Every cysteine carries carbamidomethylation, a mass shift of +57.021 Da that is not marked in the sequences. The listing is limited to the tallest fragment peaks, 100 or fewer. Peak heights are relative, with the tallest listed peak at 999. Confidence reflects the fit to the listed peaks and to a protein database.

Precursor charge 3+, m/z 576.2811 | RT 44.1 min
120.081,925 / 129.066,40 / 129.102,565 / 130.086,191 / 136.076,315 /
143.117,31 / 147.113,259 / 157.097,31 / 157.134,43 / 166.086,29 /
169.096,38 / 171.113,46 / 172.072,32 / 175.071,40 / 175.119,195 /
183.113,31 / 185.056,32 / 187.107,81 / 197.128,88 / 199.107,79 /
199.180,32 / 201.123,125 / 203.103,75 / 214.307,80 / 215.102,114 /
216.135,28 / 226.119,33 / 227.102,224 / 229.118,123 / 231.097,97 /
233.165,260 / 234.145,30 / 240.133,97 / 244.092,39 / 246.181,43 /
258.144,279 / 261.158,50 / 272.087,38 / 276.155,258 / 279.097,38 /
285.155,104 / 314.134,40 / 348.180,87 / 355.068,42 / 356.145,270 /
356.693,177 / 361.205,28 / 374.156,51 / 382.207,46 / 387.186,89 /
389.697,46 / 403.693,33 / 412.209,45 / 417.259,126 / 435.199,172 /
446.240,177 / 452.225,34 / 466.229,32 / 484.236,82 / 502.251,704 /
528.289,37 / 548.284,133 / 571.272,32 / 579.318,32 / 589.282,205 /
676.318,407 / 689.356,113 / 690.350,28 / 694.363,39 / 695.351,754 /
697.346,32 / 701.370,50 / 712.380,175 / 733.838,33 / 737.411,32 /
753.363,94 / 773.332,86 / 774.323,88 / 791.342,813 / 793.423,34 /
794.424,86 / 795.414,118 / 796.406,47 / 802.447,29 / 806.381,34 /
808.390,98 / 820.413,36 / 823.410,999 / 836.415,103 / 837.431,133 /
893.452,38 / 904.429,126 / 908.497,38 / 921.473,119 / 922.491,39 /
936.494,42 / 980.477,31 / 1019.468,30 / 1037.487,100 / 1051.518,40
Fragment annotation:
147.11: y1
276.16: y2
203.10: y3^2
502.25: y4
589.28: y5
676.32: y6
791.34: y7
904.43: y8
733.84: y12^2
261.16: b2
417.26: b3
695.35: b5
348.18: b5^2
823.41: b6
412.21: b6^2
936.49: b7
1051.52: b8
129.10: y1-H2O
130.09: y1-NH3
258.14: y2-H2O
387.19: y3-H2O
484.24: y4-H2O
571.27: y5-H2O
773.33: y7-H2O
774.32: y7-NH3
806.38: b6-NH3
403.69: b6-NH3^2
233.17: a2
795.41: a6
908.50: a7
175.07: internal SS
199.11: internal PE-CO
201.12: internal ID-CO
227.10: internal PE
229.12: internal ID
244.09: internal DQ
279.10: internal YD
314.13: internal SPE
356.15: internal PEE
435.20: internal RYD
548.28: internal LRYD
120.08: F immonium
136.08: Y immonium
Assignment: FLRYDQIDSSPEEK (confidence 99%)
Calculated monoisotopic mass: 1725.8210 Da
Precursor error: +0.3 ppm
Intensity explained: 72%
Backbone bonds with an ion: 11 of 13
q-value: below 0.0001
Observed mass: 1725.821 Da

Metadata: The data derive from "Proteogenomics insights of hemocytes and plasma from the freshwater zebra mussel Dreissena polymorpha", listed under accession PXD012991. Sampled organism(s): Dreissena polymorpha. Proteolysis: trypsin. MS/MS acquired on Q Exactive.